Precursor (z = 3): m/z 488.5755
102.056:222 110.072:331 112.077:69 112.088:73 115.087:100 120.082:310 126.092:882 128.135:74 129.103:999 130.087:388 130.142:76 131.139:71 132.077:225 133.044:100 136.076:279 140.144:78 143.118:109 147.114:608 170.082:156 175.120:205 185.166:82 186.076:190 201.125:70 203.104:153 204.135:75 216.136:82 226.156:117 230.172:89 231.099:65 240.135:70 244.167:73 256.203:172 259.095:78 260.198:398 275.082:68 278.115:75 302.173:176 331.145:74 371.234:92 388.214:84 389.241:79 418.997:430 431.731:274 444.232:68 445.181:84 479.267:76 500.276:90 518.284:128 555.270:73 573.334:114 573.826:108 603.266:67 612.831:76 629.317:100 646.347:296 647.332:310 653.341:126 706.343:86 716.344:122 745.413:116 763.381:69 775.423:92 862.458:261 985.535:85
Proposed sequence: NC(cam)K(mal)ISKEEEIK (prob. 99%)
Mods: carbamidomethylation on C2 and malonylation on K3
Molecular formula: C60H102N16O24S
Intensity explained: 40%
Bond coverage: 8 of 10
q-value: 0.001
Order not fixed by the main ion series: N1-C2, K3-I4
Labelled peaks: {"102.06": "imm E", "129.10": "y1-H2O", "130.09": "y1-NH3", "133.04": "imm C(cam)", "147.11": "y1", "260.20": "y2", "275.08": "b2", "371.23": "y3-H2O", "388.21": "y6++", "389.24": "y3", "431.73": "y7++", "479.27": "y8-H2O++", "500.28": "y4-H2O", "518.28": "y4", "629.32": "y5-H2O", "647.33": "y5", "775.42": "y6", "862.46": "y7"}

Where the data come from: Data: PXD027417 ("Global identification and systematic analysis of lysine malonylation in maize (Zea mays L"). Organism: Zea mays. The peptides come from proteins digested with trypsin. For these measurements the instrument was Q Exactive Plus and fragmentation was done by HCD.